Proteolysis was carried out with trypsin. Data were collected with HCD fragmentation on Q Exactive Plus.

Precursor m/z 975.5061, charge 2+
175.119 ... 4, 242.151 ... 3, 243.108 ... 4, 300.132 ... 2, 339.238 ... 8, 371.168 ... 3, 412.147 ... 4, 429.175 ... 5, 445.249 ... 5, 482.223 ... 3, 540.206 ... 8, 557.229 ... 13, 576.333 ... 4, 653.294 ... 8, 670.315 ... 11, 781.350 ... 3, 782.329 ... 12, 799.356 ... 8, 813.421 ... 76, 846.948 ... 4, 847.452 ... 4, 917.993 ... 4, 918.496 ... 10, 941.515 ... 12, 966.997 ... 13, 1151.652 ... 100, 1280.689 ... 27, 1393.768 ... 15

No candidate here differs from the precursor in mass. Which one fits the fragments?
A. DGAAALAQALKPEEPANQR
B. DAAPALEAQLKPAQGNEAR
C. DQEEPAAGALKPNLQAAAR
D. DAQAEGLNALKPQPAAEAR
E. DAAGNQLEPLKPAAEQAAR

E, namely DAAGNQLEPLKPAAEQAAR.

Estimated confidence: near certain
Peak assignments: y_1 at 175.119, internal QL at 242.151, internal NQ at 243.108, internal GNQ at 300.132, internal PLK at 339.238, internal AGNQ at 371.168, b_5-NH3 at 412.147, b_5 at 429.175, y_4 at 445.249, b_6-NH3 at 540.206, b_6 at 557.229, y_11++ at 576.333, b_7-NH3 at 653.294, b_7 at 670.315, b_8-H2O at 781.350, b_8-NH3 at 782.329, b_8 at 799.356, y_8 at 813.421, y_16++ at 846.948, y_16++ M+1 at 847.452, y_18++ at 917.993, y_9 at 941.515, precursor-NH3++ at 966.997, y_11 at 1151.652, y_12 at 1280.689, y_13 at 1393.768